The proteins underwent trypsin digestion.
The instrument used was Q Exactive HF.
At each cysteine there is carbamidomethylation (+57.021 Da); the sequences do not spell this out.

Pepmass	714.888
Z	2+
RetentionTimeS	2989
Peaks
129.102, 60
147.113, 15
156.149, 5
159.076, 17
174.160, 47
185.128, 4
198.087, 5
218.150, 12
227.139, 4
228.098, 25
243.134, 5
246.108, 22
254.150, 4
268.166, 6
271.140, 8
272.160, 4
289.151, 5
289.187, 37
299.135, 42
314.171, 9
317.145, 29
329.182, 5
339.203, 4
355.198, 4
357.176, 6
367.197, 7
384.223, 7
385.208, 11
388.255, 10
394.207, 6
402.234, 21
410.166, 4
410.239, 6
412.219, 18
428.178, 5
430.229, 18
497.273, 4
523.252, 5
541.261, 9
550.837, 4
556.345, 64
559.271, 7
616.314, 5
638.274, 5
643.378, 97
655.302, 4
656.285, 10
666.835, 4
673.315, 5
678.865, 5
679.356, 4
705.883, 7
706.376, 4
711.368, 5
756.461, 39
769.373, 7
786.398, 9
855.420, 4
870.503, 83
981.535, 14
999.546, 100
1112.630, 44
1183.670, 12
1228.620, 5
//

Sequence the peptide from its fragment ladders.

Precursor m/z 714.888 at 2+ works out to 1427.761 Da neutral mass.

For the y series, read from the C-terminus and start from water plus a proton (19.018):
y1 147.113: +128.095 = K
y2 218.150: +71.037 = A
y3 289.187: +71.037 = A
y4 388.255: +99.068 = V
y6 556.345: +168.090 = possibly A + P
y7 643.378: +87.033 = S
y8 756.461: +113.083 = L/I
y9 870.503: +114.042 = N
y10 999.546: +129.043 = E
y11 1112.630: +113.084 = L/I
y12 1183.670: +71.040 = A
From the final y ion to the full peptide (MH+): 245.10 = possibly M + N

b ladder (N-terminus first), start = proton (1.007):
b2 159.076: +158.069 = possibly A + S, or G + T
b3 246.108: +87.032 = S
b4 317.145: +71.037 = A
b5 430.229: +113.084 = L/I
b6 559.271: +129.042 = E
b7 673.315: +114.044 = N
b8 786.398: +113.083 = L/I

Sequence with mass gaps: {158.069}SALENLS{168.090}VAAK. Mass does not tell L from I, so L stands for either.

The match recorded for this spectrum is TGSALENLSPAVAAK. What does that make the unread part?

Gap 158.069 -> TG (158.069)
Gap 168.090 -> PA (168.090)
The whole peptide comes to 1427.762 Da, against 1427.761 measured.

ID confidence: very strong, 99%
Peak labels: 129.102 is y1-18, 147.113 is y1, 159.076 is b2, 185.128 is AL internal, 218.150 is y2, 228.098 is b3-18, 243.134 is LE internal, 246.108 is b3, 268.166 is PAV internal, 272.160 is y3-17, 289.151 is a4, 289.187 is y3, 299.135 is b4-18, 314.171 is ALE internal, 317.145 is b4, 329.182 is GSAL internal, 339.203 is PAVA internal, 355.198 is SPAV internal, 357.176 is LEN internal, 388.255 is y4, 402.234 is a5, 410.239 is PAVAA internal, 412.219 is b5-18, 430.229 is b5, 541.261 is b6-18, 556.345 is y6, 559.271 is b6, 643.378 is y7, 655.302 is b7-18, 656.285 is b7-17, 673.315 is b7, 705.883 is precursor-18^2+, 706.376 is precursor-17^2+, 756.461 is y8, 769.373 is b8-17, 786.398 is b8, 855.420 is b9-18, 870.503 is y9, 981.535 is y10-18, 999.546 is y10, 1112.630 is y11, 1183.670 is y12